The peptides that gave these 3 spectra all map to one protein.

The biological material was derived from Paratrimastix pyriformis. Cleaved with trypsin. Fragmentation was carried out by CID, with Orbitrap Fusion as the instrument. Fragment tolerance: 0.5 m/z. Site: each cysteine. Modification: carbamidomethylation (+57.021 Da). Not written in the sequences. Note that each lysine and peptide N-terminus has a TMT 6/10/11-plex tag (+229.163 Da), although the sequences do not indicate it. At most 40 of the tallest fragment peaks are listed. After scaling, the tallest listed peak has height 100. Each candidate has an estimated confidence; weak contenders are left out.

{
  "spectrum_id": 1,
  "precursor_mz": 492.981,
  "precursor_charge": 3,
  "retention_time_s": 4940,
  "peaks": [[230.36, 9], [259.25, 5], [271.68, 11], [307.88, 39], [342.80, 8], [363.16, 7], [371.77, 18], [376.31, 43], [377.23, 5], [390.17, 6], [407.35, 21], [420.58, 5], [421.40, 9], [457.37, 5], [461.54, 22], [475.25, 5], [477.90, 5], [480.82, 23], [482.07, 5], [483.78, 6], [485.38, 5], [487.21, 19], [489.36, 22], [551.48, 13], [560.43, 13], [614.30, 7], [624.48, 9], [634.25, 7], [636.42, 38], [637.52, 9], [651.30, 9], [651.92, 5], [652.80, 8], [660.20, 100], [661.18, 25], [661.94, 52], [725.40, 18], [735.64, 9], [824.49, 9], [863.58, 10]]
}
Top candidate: IRDQVFLK - confident
Fragment annotation:
mz,ion
307.88,b3^2
371.77,b4^2
376.31,y1
377.23,y1+i
421.40,b5^2
480.82,y6-H2O^2
487.21,precursor-H2O^3
489.36,y2
551.48,b7^2
614.30,b3
636.42,y3
637.52,y3+i
725.40,b4-NH3
735.64,y4
824.49,b5-NH3
863.58,y5

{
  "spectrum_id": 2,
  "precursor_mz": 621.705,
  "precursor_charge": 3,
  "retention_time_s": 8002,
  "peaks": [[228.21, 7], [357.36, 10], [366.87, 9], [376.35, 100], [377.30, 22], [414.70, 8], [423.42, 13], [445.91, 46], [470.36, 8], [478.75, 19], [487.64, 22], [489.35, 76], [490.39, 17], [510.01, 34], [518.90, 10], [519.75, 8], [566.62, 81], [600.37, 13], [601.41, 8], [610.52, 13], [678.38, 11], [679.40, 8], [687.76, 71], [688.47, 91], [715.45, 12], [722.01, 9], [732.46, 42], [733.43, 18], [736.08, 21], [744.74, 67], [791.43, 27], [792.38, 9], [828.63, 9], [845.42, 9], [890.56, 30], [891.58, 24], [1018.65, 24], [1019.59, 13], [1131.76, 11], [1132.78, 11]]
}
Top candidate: YLDGLVQINEIK - confident
Fragment annotation:
mz,ion
366.87,y4^2
376.35,y1
377.30,y1+i
423.42,y5^2
445.91,b6^2
487.64,y6^2
489.35,y2
490.39,y2+i
510.01,b7^2
566.62,b8^2
600.37,y3-H2O
678.38,b4
687.76,b10^2
715.45,y4-NH3
732.46,y4
733.43,y4+i
736.08,y11^2
744.74,b11^2
791.43,b5
792.38,b5+i
828.63,y5-NH3
845.42,y5
890.56,b6
1018.65,b7
1019.59,b7+i
1131.76,b8

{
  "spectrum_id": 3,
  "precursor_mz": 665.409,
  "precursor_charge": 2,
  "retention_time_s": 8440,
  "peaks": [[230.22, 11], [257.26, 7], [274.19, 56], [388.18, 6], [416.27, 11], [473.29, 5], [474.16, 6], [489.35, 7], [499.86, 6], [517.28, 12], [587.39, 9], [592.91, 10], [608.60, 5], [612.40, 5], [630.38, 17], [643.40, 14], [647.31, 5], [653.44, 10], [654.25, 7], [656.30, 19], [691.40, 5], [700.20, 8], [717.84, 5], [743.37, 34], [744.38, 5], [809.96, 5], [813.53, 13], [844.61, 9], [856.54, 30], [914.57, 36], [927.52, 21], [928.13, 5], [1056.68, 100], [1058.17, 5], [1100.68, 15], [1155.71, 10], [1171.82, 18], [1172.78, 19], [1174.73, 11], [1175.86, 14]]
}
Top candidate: WTLLLAEVR - confident
Fragment annotation:
mz,ion
257.26,y2-NH3
274.19,y2
388.18,a1
416.27,b1
474.16,y4
489.35,a2
517.28,b2
587.39,y5
612.40,b3-H2O
630.38,b3
656.30,precursor-H2O^2
743.37,b4
744.38,b4+i
813.53,y7
856.54,b5
914.57,y8
927.52,b6
1056.68,b7
1155.71,b8

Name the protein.
CYRIA/CYRIB Rac1 binding domain-containing protein (PAPYR_10891, A0ABQ8UC67).

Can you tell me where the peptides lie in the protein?
IRDQVFLK (112-119), YLDGLVQINEIK (155-166), WTLLLAEVR (413-421).

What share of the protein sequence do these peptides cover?
29 of 1400 amino acid residues (2%).